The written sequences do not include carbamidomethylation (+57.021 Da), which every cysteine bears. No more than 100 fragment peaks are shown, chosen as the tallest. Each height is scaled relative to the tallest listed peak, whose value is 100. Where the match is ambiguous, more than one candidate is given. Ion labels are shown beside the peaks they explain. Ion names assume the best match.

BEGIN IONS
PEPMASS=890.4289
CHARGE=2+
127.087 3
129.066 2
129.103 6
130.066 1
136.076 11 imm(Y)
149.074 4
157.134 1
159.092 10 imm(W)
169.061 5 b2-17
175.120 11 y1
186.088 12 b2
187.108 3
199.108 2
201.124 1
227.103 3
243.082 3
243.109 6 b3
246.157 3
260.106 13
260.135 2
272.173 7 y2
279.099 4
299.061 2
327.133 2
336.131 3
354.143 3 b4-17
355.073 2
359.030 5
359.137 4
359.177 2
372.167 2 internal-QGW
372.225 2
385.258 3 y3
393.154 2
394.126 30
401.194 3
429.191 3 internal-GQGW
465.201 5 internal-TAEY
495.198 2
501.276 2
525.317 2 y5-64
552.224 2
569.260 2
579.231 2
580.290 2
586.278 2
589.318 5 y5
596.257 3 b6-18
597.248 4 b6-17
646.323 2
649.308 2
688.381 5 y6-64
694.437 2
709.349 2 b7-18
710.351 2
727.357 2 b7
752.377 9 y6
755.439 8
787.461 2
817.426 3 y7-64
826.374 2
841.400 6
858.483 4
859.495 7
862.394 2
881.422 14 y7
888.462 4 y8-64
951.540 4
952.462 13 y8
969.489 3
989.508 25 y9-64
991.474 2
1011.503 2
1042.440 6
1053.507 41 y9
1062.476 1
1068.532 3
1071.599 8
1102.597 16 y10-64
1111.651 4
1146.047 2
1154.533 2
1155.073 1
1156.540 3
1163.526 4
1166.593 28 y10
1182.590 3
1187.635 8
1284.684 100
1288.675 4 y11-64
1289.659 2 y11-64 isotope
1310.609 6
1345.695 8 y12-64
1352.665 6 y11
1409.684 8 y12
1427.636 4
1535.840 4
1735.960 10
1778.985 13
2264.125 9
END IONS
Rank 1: GQGQGWITAEYGM(ox)LPR (near certain)
Elemental formula: C78H118N22O24S | Calculated mass: 1778.8410 Da | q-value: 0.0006 | Order taken from the database: G1-Q2, G12-M13

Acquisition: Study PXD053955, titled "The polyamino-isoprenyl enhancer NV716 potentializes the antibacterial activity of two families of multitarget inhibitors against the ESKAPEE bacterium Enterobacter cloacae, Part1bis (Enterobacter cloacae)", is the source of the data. The sample analysed here came from Enterobacter cloacae. The sample: strain: ATCC 23355; material: cell lysate; extract: streptavidin enrichment of click-labelled proteins. Proteolysis was carried out with trypsin. Spectra were acquired on Q Exactive Plus. Fragment m/z values are singly charged equivalents where a charge could be assigned, and as recorded otherwise.